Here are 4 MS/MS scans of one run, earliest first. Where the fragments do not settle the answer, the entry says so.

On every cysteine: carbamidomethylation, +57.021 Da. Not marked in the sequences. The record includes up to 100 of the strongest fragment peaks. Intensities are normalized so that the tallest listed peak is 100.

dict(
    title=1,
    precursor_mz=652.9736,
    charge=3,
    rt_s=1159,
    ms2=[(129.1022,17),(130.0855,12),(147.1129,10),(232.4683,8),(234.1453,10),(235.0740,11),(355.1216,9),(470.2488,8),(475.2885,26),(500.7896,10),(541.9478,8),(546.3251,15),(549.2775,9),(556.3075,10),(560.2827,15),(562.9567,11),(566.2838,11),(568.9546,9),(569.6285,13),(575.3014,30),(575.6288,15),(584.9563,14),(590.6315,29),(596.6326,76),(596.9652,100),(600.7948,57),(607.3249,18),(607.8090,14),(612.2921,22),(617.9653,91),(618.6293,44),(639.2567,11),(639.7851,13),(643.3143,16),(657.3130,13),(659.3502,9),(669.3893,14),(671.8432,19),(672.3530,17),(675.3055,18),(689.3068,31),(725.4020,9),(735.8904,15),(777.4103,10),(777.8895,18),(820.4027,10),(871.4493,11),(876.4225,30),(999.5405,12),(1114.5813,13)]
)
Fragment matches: none
Ranked matches: not identified

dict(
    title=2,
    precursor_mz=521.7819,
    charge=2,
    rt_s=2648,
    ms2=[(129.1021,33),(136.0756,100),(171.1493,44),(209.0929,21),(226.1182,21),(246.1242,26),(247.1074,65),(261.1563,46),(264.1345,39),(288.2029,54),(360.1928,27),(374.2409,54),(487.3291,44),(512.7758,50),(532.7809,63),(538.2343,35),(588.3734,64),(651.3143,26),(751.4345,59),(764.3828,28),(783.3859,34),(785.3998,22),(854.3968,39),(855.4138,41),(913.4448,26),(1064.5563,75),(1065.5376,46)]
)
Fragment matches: 261.1563 y2 +NK, 374.2409 y3 +L, 487.3291 y4 +L, 588.3734 y5 +T, 751.4345 y6 +Y, 129.1021 y1-H2O, 538.2343 b4-H2O, 651.3143 b5-H2O, 264.1345 a2, 512.7758 precursor-H2O++, 136.0756 imm Y
Ranked matches:
  QYYTLLNK [strong, 95%]
Modified residues: none | Precursor mass error: -0.2 ppm | Backbone bonds with an ion: 5 of 7 | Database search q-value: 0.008 | Order not shown by the fragments: Q1-Y2, N7-K8

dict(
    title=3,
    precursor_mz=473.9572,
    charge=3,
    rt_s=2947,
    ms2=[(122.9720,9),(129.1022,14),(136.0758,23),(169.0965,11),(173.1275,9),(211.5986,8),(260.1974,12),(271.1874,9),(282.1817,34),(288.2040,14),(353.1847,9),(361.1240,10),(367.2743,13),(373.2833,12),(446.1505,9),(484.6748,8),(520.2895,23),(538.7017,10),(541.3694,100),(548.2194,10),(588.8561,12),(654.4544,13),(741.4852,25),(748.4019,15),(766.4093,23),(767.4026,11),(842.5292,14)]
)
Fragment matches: 260.1974 y2 +LK, 373.2833 y3 +I, 541.3694 y5 +PA, 271.1874 y5++, 654.4544 y6 +I, 741.4852 y7 +S, 842.5292 y8 +T, 766.4093 b8, 129.1022 y1-H2O, 588.8561 y12-H2O++, 748.4019 b8-H2O, 169.0965 int PA, 282.1817 int IPA
Ranked matches:
  PKPPSATSIPAILK [strong, 90%]
Modified residues: none | Precursor mass error: +0.0 ppm | Backbone bonds with an ion: 6 of 13 | Order not shown by the fragments: P1-A6, P10-A11, L13-K14

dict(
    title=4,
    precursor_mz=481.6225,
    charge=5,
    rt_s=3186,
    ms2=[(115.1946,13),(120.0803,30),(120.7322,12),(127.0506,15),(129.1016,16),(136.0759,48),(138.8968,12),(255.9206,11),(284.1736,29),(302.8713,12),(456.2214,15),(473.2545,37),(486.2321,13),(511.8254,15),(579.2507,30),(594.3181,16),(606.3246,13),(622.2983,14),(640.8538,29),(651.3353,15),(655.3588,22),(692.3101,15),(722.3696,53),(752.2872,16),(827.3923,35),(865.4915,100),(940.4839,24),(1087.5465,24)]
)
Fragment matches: none
Ranked matches: no reliable match

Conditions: The origin of the sample is Rattus norvegicus. enzyme=trypsin. Instrument used: Orbitrap Exploris 480. Fragmentation used: HCD.